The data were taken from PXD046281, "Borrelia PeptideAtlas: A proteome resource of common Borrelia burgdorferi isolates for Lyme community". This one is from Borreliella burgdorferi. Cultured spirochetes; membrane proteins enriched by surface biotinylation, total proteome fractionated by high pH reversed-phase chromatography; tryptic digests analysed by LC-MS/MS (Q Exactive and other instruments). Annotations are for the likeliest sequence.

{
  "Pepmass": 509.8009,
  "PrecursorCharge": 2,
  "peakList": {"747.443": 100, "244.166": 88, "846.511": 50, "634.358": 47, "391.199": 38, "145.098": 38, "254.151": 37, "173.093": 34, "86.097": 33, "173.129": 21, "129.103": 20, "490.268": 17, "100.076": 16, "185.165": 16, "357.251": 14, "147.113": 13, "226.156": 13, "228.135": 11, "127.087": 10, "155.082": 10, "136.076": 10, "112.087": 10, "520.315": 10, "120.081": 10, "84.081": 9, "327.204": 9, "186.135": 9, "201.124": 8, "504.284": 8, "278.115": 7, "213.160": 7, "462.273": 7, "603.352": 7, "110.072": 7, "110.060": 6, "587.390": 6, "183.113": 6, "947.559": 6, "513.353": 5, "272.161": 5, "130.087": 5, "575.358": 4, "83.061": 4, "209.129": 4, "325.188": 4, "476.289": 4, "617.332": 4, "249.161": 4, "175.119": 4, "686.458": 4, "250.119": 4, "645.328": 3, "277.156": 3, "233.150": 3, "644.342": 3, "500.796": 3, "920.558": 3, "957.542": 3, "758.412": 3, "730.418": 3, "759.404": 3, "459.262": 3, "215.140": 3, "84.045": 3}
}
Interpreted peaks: 520.315: y4, 634.358: y5 +N, 747.443: y6 +L, 947.559: y8 +LS, 272.161: b3 +ALS, 215.140: y2-CH4SO, 617.332: y5-NH3, 730.418: y6-NH3, 254.151: b3-H2O, 244.166: a3, 500.796: precursor-H2O 2+, 84.081: imm. K-NH3, 86.097: imm. L/I
Possible sequences:
  ALSLNIKIM[Oxidation]: high, 98%
Modifications: oxidation on M9
Chemical formula: C45H83N11O13S
Precursor mass error: -2.0 ppm